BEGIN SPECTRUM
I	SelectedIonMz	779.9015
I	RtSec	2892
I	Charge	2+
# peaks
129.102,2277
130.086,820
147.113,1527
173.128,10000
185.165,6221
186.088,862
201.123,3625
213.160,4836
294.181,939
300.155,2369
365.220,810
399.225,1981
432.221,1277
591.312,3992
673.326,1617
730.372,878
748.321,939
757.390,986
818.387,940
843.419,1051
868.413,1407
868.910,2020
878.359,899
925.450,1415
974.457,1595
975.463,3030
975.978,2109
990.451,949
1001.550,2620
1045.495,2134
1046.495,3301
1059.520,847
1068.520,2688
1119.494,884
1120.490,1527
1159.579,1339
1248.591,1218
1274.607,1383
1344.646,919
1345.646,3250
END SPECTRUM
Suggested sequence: TVNENPVTLSLEDK, toss-up, 60%; alternatively other, toss-up, 40%
Observed mass: 1557.788 Da
Assignments: {"173.128": "a2", "201.123": "b2", "1001.550": "y9", "129.102": "y1-H2O", "147.113": "y1", "130.086": "y1-NH3"}
Likely also present: SLGQTLTASEVKELENSDQER (3+, m/z 778.72): y3 432.221, y6 748.321, y8 990.451, y9 1119.494

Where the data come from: The sample was sourced from Maribacter sp. MAR_2009_72. Protease for the digest: trypsin. Fragmentation: HCD; instrument: Q Exactive HF.